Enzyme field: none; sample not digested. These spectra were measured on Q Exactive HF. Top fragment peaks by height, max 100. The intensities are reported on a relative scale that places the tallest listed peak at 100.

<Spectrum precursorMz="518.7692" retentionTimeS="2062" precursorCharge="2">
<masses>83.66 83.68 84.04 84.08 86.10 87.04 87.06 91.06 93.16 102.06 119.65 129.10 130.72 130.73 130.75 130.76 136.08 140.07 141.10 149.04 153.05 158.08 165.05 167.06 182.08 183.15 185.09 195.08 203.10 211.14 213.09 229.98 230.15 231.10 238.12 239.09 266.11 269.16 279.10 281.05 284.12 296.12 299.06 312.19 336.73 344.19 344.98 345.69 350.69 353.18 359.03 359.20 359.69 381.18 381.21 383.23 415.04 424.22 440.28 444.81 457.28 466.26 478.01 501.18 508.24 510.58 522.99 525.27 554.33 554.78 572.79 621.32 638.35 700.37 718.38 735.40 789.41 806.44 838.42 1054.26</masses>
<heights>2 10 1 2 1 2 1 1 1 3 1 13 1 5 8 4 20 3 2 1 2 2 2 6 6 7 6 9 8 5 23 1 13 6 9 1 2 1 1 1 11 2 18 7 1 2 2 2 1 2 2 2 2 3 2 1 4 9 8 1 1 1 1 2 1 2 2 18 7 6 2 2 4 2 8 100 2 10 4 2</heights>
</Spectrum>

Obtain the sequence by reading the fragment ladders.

The precursor m/z of 518.7692 at charge 2+ translates to a neutral mass of 1035.524 Da.

The y ions, taken from the C-terminus, build up from water plus a proton (19.018):
y1 182.08: +163.06 = Y
y2 296.12: +114.04 = N
y3 424.22: +128.10 = K
y4 525.27: +101.05 = T
y5 638.35: +113.08 = L/I
y6 735.40: +97.05 = P
y7 806.44: +71.04 = A
Last y ion to MH+: 230.09 = maybe E + T, or M + V; order not shown

Together the steps give [gap 230.09]APLTKNY, with each open stretch written as its mass. Read L as L or I.

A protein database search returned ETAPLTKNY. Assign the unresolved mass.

The gap of 230.09 is ET, calculated 230.090.
Peptide mass: 1035.524 Da (calculated).

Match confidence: confident, 99%
Peak identities: 735.40 is y6, 213.09 is b2-H2O, 136.08 is immonium Y, 525.27 is y4, 230.15 is int. TK, 284.12 is b3-H2O, 806.44 is y7, 424.22 is y3, 440.28 is int. PLTK, 718.38 is y6-NH3, 203.10 is a2, 554.33 is int. PLTKN, 183.15 is int. PL-CO, 312.19 is int. PLT, 231.10 is b2, 182.08 is y1, 211.14 is int. PL, 838.42 is b8-NH3, 638.35 is y5, 102.06 is a1, 381.18 is b4-H2O, 359.69 is y6-NH3^2+, 344.19 is int. TKN, 296.12 is y2, 621.32 is y5-NH3, 84.08 is immonium K-NH3, 789.41 is y7-NH3, 359.20 is y6-H2O^2+, 508.24 is y4-NH3, 279.10 is y2-NH3, 86.10 is immonium L/I, 87.06 is immonium N, 383.23 is int. TAPL, 457.28 is int. LTKN, 84.04 is immonium E-H2O